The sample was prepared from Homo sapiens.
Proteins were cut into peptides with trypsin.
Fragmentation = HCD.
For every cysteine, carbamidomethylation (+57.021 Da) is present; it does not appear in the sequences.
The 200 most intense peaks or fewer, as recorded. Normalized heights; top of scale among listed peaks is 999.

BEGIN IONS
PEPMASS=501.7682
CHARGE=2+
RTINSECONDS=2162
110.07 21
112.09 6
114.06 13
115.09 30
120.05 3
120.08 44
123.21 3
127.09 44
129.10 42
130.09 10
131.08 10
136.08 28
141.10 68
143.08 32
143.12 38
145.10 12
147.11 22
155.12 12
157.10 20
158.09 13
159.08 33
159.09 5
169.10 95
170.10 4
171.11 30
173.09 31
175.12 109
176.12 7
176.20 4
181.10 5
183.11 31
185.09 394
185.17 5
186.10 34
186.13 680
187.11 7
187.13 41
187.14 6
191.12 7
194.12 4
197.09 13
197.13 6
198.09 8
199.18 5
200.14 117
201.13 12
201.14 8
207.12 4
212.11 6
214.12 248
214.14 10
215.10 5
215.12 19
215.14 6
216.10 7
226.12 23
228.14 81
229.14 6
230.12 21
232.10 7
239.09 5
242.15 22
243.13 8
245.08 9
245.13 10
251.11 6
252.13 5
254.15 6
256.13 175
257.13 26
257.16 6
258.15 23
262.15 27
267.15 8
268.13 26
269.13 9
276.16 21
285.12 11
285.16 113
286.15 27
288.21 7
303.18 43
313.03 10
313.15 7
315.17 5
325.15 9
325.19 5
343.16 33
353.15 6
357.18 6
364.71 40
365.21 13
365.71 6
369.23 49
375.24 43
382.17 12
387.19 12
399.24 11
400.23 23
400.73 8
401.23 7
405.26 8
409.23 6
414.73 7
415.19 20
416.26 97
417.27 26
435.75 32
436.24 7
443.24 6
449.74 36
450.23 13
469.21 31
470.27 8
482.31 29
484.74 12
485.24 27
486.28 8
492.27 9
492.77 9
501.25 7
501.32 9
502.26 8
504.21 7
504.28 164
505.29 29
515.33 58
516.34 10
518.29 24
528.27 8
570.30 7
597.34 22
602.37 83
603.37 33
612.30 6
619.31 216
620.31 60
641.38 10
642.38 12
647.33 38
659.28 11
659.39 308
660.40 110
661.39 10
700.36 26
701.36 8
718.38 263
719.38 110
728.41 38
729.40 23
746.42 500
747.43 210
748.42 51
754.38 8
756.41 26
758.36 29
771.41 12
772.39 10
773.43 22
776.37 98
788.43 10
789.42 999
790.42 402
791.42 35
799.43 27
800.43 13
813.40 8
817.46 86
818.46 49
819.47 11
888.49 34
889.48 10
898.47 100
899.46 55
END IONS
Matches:
1) [Carbamyl]-AAASGSVLQR [highly likely, 90%]
Formula: C40H71N15O15
Theoretical neutral mass: 1001.5254 Da
Precursor mass error: -3.5 ppm
Residues whose order the peaks leave open: none
Peak annotations:
* 746.42 = y7
* 659.39 = y6
* 747.43 = y7+i
* 660.40 = y6+i
* 175.12 = y1
* 416.26 = y3
* 817.46 = y8
* 602.37 = y5
* 515.33 = y4
* 818.46 = y8+i
* 303.18 = y2
* 364.71 = y7-H2O²⁺
* 728.41 = y7-H2O
* 888.49 = y9
* 603.37 = y5+i
* 435.75 = y9-H2O²⁺
* 286.15 = y2-NH3
* 417.27 = y3+i
* 400.23 = y8-H2O²⁺
* 729.40 = y7-NH3
* 230.12 = int. AAS
* 158.09 = a2
* 365.21 = y7-H2O²⁺+i
* 399.24 = y3-NH3
* 819.47 = y8+2i
* 661.39 = y6+2i
* 516.34 = y4+i
* 641.38 = y6-H2O
* 198.09 = int. ASG-H2O
* 400.73 = y8-H2O²⁺+i
* 216.10 = int. ASG
* 436.24 = y9-H2O²⁺+i
* 232.10 = int. SGS
* 401.23 = y8-H2O²⁺+2i
* 176.12 = y1+i
* 365.71 = y7-H2O²⁺+2i
* 409.23 = y8²⁺
* 212.11 = int. AAS-H2O
* 112.09 = imm R-NH3
Probably mixed in: NVAVDELSR (2+, m/z 501.76): b2 214.12, y2 262.15, b3 285.16, y3 375.24, y4 504.28, y5 619.31, y6 718.38, y7 789.42